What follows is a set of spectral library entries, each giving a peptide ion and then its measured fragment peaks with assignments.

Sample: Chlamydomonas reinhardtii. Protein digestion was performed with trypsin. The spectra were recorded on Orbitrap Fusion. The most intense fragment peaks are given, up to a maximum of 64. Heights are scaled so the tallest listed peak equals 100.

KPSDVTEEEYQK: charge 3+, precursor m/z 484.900
129.1021 | 33 [y1-H2O]
130.0862 | 13 [y1-NH3]
136.0756 | 46 [imm. Y]
147.1126 | 18 [y1]
150.7731 | 13
150.7825 | 20
150.7854 | 16
164.5378 | 12
167.3579 | 13
226.1548 | 17 [b2]
231.0971 | 15 [TE internal]
241.0813 | 30
258.1445 | 22 [y2-NH3]
260.5759 | 12
261.8000 | 14
275.1711 | 20 [y2]
292.1290 | 22 [YQ internal]
295.1205 | 12
300.1185 | 22 [PSD internal]
304.0652 | 13
345.4110 | 12
370.1247 | 15
391.1302 | 12
397.7896 | 13
407.9631 | 13
412.4861 | 13
428.2136 | 37 [b4]
438.2346 | 39 [y3]
463.7081 | 12 [y7(2+)]
465.2280 | 14
472.8921 | 14
473.2195 | 15
527.2816 | 100 [b5]
549.2668 | 14 [y4-H2O]
558.9744 | 12
567.2776 | 28 [y4]
610.3196 | 30 [b6-H2O]
628.3299 | 30 [b6]
657.7395 | 12
662.0309 | 12
665.2395 | 13
678.3088 | 16 [y5-H2O]
696.3184 | 56 [y5]
725.3458 | 18
754.9453 | 12
757.3723 | 20 [b7]
789.3413 | 13
807.3508 | 15 [y6-H2O]
815.8087 | 14
825.3612 | 34 [y6]
848.4233 | 13
898.9489 | 15
943.9849 | 13
969.2898 | 12
972.9148 | 13
978.1650 | 12
1052.7106 | 15
1099.1655 | 12
1135.3859 | 12
1135.4709 | 13
1221.5441 | 12
1308.7706 | 12
1362.0846 | 13
1387.9867 | 13
Posterior probability: 99%

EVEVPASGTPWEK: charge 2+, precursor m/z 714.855
136.0617 | 5
152.0566 | 15
163.6679 | 4
183.1128 | 18
201.1231 | 16 [a2]
211.1077 | 17 [b2-H2O]
218.7291 | 4
229.1180 | 20 [b2]
253.9987 | 4
270.0872 | 4
305.7150 | 4
307.4338 | 5
312.1545 | 6
314.8730 | 5
334.3867 | 4
338.9691 | 5
340.1500 | 16 [b3-H2O]
341.6452 | 4
358.1607 | 34 [b3]
383.8085 | 4
385.9394 | 4
421.2078 | 4
434.1805 | 4
437.3813 | 5
439.2179 | 4 [b4-H2O]
440.2895 | 5
449.2246 | 5
457.2289 | 7 [b4]
462.1929 | 5
470.2171 | 4
486.7423 | 22 [y9(2+)]
531.2906 | 5
536.2771 | 6 [y10(2+)]
559.2881 | 19 [y4]
596.2822 | 4
660.3358 | 5 [y5]
668.0203 | 4
676.8801 | 5
679.2590 | 5
720.3517 | 4
756.9061 | 5
757.1981 | 4
771.3432 | 4
804.3852 | 7 [y7]
870.7667 | 4
875.4279 | 9 [y8]
946.6530 | 4
948.8998 | 5
954.4674 | 12 [y9-H2O]
962.4007 | 4
972.4775 | 100 [y9]
979.5403 | 5
1071.5497 | 7 [y10]
1080.6819 | 4
1116.6156 | 5
1126.1353 | 5
1168.1973 | 4
1200.5906 | 7 [y11]
1212.5464 | 6
1305.6472 | 5
1343.5980 | 5
1388.2194 | 5
1395.6934 | 4
1412.2830 | 5
Posterior probability: 99%

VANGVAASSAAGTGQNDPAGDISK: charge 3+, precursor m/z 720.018
129.1022 | 5 [y1-H2O]
143.1177 | 10 [a2]
171.1127 | 10 [b2]
172.0717 | 6 [NG internal]
186.0870 | 10 [AN internal]
215.3271 | 6
234.1445 | 27 [y2]
271.1395 | 13 [NGV internal]
285.1553 | 7 [b3]
325.1502 | 9 [b4-NH3]
341.1450 | 20 [DPAG internal]
342.1765 | 25 [b4]
344.1869 | 10 [y7(2+)]
347.2285 | 16 [y3]
361.1842 | 7
388.1839 | 5
396.1871 | 16
396.2230 | 7
413.2505 | 11 [a5]
426.2343 | 5
441.2456 | 14 [b5]
450.2321 | 8
454.2288 | 7 [PAGDI internal]
462.2558 | 7 [y4]
476.2466 | 5
498.2292 | 6
512.2827 | 9 [b6]
517.8511 | 5
519.2767 | 23 [y5]
522.7516 | 7 [y10(2+)]
566.2924 | 14 [b7-NH3]
590.3141 | 11 [y6]
593.2814 | 5
602.2863 | 10
649.7786 | 5
670.3539 | 10 [b8]
687.3667 | 100 [y7]
693.7337 | 5
703.4141 | 5
752.1857 | 5
788.8675 | 5
802.3932 | 21 [y8]
815.3828 | 6
828.4207 | 5 [b10]
850.3981 | 17 [y19-H2O(2+)]
878.5193 | 5
905.0266 | 5
916.4379 | 27 [y9]
945.6351 | 5
998.5862 | 6
1044.4965 | 6 [y10]
1065.9941 | 5
1101.5154 | 18 [y11]
1192.1099 | 5
1241.5785 | 5 [y13-H2O]
1259.5850 | 9 [y13]
1382.0551 | 5
1481.7269 | 5
1642.2311 | 5
1644.7581 | 5
1877.6527 | 5
1996.4512 | 5
1996.7472 | 6
1996.9347 | 14
Posterior probability: 99%